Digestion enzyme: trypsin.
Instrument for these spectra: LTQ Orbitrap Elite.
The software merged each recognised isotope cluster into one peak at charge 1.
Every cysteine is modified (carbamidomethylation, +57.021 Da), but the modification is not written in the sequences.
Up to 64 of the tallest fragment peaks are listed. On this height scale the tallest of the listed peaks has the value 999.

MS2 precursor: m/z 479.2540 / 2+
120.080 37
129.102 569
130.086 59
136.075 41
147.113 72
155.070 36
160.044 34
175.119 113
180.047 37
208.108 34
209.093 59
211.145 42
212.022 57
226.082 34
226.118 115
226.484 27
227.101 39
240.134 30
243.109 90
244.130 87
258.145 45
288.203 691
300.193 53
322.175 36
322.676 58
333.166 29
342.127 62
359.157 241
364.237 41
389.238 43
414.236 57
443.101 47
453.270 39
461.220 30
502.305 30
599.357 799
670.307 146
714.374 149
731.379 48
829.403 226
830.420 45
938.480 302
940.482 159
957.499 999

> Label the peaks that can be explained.
m/z 175.119: y1
m/z 226.118: b2-H2O
m/z 227.101: b2-NH3
m/z 244.130: b2
m/z 288.203: y2
m/z 342.127: b3-NH3
m/z 359.157: b3
m/z 502.305: y4
m/z 599.357: y5
m/z 670.307: b6
m/z 714.374: y6
m/z 829.403: y7
m/z 957.499: parent

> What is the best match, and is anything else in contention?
{"KDDPVDLR": "very high, 99%"}

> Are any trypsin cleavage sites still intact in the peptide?
Missed after K1; count 1.

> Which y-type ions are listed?
y1, y2, y4, y5, y6 and y7.

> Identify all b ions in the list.
b2, b3 and b6.

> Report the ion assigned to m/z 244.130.
m/z 244.130 is labelled b2, which refers to the first 2 residues (KD), charge 1+.